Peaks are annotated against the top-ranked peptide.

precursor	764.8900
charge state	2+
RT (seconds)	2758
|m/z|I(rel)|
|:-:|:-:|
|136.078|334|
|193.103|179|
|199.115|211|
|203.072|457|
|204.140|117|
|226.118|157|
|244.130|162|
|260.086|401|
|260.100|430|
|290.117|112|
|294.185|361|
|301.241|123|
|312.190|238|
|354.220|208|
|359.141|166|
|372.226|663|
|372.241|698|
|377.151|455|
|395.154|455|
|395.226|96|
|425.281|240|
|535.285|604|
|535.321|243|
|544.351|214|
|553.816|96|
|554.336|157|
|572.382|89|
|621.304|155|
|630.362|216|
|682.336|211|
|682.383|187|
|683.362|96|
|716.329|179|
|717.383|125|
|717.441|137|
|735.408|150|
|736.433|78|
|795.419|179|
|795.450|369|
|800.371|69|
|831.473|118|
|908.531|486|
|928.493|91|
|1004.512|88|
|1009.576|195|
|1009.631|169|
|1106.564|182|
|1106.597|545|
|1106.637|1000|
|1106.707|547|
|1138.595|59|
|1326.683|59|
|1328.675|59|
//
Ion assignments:
m/z 1106.64: y10
m/z 372.23: y4
m/z 535.29: y5
m/z 908.53: y8
m/z 203.07: b2
m/z 260.09: b3
m/z 795.45: y7
m/z 294.19: int(PTI-H2O)
m/z 136.08: immonium Y
m/z 425.28: int(PTIL)
m/z 312.19: int(PTI)
m/z 682.34: y6
m/z 354.22: y4-H2O
m/z 1009.58: y9
m/z 716.33: b7-H2O
m/z 226.12: int(PAG)
m/z 735.41: int(PTILFY)
m/z 204.14: y2
m/z 553.82: y10++
m/z 1326.68: y12
Rank 1: SDGYPTILFYPAGK
Confidence: 0.99
Mods: none | Theoretical neutral mass: 1527.7609 Da | Precursor error: +2.9 ppm | Intensity explained: 49% | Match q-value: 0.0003 | Neutral mass: 1527.765 Da

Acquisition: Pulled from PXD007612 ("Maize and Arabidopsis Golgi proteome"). The study covers Arabidopsis thaliana and Zea mays. The study compares the proteomes of ER and Golgi membranes isolated by flotation centrifugation from etiolated maize coleoptiles and young Arabidopsis leaves, focusing on cell wall synthesis enzymes. Maize Golgi membranes were further separated by free-flow electrophoresis into fractions to examine how the proteins are distributed across them. Sucrose-gradient flotation centrifugation of membranes, optional free-flow electrophoresis fractionation, acetone precipitation, overnight trypsin digestion; nanoLC on C18 ChromXP trap and analytical columns (120 min) coupled to a TripleTOF 5600 plus. The proteins were cleaved with trypsin. The experiment used TripleTOF 5600 as its mass spectrometer.